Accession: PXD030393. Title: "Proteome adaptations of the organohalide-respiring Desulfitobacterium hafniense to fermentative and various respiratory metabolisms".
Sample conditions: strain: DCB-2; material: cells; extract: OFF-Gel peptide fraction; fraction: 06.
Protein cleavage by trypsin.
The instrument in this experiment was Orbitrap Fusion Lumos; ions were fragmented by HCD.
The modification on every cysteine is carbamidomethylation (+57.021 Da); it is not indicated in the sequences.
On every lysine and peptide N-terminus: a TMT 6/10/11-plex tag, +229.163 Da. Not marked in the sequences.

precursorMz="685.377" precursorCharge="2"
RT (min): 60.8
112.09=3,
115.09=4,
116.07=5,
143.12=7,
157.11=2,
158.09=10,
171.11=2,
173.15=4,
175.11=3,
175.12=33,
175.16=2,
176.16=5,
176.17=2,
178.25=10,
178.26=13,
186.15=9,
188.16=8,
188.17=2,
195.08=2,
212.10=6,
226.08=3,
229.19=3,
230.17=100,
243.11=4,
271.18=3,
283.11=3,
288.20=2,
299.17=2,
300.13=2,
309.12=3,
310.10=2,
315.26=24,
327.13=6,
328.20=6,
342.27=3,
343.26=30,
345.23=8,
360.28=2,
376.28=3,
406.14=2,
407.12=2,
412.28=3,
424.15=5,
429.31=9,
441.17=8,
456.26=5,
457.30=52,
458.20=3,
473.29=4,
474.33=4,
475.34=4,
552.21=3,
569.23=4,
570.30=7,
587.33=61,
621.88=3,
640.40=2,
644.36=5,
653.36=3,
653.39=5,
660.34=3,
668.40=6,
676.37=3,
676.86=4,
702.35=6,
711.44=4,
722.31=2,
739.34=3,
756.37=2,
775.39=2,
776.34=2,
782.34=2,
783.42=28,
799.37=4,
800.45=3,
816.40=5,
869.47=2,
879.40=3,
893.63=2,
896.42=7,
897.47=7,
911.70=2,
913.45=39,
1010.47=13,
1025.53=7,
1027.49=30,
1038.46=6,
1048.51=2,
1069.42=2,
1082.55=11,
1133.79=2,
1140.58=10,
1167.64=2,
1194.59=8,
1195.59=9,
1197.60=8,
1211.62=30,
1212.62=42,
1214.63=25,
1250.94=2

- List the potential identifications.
  LNPNDNQGIR - confident, 99%

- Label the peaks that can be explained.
  whole tag = 230.17 | y5 = 587.33 | b2 = 457.30 | y8 = 913.45 | y1 = 175.12 | b1 = 343.26 | y9 = 1027.49 | b5 = 783.42 | a1 = 315.26 | y9-NH3 = 1010.47 | b8 = 1082.55 | y1-NH3 = 158.09 | a2 = 429.31 | internal NPND = 441.17 | y3 = 345.23 | y8-NH3 = 896.42 | b6 = 897.47 | y5-NH3 = 570.30 | b7 = 1025.53 | internal GI-CO = 143.12 | y3-NH3 = 328.20 | internal NP = 212.10 | y6 = 702.35 | b4 = 668.40 | internal PND = 327.13 | y7 = 816.40 | y4-NH3 = 456.26 | precursor-NH3²⁺ = 676.86 | y7-NH3 = 799.37 | y4 = 473.29 | internal NQ = 243.11 | internal PNDNQ = 569.23 | y2-NH3 = 271.18 | precursor-H2O²⁺ = 676.37 | R-NH3 immonium = 112.09 | internal NQG = 300.13 | a4 = 640.40 | internal GI = 171.11 | y2 = 288.20 | y1-H2O = 157.11 | internal QGI = 299.17 | a6 = 869.47